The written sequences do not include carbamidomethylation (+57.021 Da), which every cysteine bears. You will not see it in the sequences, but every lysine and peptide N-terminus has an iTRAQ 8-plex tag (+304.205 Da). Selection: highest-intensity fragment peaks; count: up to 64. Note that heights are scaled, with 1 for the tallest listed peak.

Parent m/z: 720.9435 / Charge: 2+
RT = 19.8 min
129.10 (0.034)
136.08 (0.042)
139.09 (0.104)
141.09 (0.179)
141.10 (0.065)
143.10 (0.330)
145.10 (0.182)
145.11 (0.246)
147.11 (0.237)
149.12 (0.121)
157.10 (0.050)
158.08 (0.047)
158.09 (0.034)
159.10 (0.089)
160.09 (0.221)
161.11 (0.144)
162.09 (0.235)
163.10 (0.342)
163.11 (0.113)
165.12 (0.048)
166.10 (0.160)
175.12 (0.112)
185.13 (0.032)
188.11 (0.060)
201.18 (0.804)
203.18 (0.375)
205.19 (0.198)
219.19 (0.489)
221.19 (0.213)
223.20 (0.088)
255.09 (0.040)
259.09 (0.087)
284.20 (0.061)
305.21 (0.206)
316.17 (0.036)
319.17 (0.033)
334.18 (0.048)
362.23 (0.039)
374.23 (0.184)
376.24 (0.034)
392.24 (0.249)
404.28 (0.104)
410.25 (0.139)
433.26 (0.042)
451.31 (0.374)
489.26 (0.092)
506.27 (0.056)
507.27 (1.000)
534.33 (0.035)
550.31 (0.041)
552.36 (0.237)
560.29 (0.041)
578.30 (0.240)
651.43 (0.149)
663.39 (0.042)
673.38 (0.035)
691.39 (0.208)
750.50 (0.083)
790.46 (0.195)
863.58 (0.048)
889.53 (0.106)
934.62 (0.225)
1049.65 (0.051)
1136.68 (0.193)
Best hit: SN(+0.98)AIVVTK
Probability: 99%
Mods: deamidation on N2; Theoretical neutral mass: 1439.8809 Da; Precursor mass error: -5.9 ppm; Explained intensity: 36%; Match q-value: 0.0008; Protein: Bifunctional purine biosynthesis protein PurH (purH, B0JL55); Protein positions: 414-421; Taxon: Microcystis aeruginosa; Precursor neutral mass: 1439.872 Da; Order not shown by the fragments: none
Matched peaks: {"AIV internal": 284.20, "cleaved tag": 305.21, "b1": 392.24, "y1": 451.31, "b2-H2O": 489.26, "b2": 507.27, "a3": 550.31, "y2": 552.36, "b3-H2O": 560.29, "b3": 578.30, "y3": 651.43, "a4": 663.39, "b4-H2O": 673.38, "b4": 691.39, "y4": 750.50, "b5": 790.46, "y5": 863.58, "b6": 889.53, "y6": 934.62, "y7": 1049.65}

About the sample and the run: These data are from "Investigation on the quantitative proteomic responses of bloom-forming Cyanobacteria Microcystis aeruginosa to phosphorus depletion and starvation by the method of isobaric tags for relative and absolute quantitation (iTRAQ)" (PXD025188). Sample: Microcystis aeruginosa. Sample conditions: strain: FACHB-905; material: cells; medium: BG-11 with varied phosphorus; time: 7 days; mixed conditions: phosphorus 5.4 mg/L (2 replicates), 0.054 mg/L (3 replicates), 0 mg/L (3 replicates); fraction: SCX fraction 6. Proteolysis: trypsin. Instrument: Q Exactive HF; fragmentation: HCD.